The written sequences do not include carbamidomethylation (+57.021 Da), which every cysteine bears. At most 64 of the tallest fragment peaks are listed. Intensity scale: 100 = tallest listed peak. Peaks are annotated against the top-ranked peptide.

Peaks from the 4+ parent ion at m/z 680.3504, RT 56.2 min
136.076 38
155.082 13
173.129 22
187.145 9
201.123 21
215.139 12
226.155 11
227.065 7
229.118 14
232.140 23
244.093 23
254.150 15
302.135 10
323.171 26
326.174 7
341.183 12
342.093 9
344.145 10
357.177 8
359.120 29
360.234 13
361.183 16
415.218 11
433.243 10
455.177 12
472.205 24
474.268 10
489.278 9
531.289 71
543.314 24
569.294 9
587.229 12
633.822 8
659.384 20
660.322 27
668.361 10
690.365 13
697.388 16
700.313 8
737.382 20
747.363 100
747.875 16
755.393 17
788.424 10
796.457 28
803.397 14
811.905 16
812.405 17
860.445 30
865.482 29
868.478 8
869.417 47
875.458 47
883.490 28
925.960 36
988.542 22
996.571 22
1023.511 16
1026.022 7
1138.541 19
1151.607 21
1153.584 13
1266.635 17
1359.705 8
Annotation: 232.140 y2, 361.183 y3, 474.268 y4, 531.289 y5, 747.363 y7, 860.445 y8, 1023.511 y9, 1138.541 y10, 543.314 b5, 697.388 b7, 796.457 b8, 883.490 b9, 996.571 b10, 865.482 b9-H2O, 433.243 b9-H2O(2+), 668.361 b13-NH3(2+), 155.082 int(PG), 173.129 int(SI-CO), 187.145 int(LT-CO), 201.123 int(SI), 215.139 int(LT), 229.118 int(LD), 244.093 int(DQ), 254.150 int(PGV), 302.135 int(TEA), 341.183 int(PGVS), 344.145 int(DLD), 357.177 int(LDQ), 359.120 int(DQD), 415.218 int(LTEA), 472.205 int(LDQD), 136.076 Imm-Y
Call: KLTEAPGVSILDQDLDYLSEGLEGR [99%]
PTMs: none; Molecular formula: C118H192N30O43; Explained intensity: 58%; Bond coverage: 13 of 24; Species: Homo sapiens; Observed mass: 2717.372 Da

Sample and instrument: Organism(s): Homo sapiens. Proteins were digested with trypsin. Acquired with HCD fragmentation.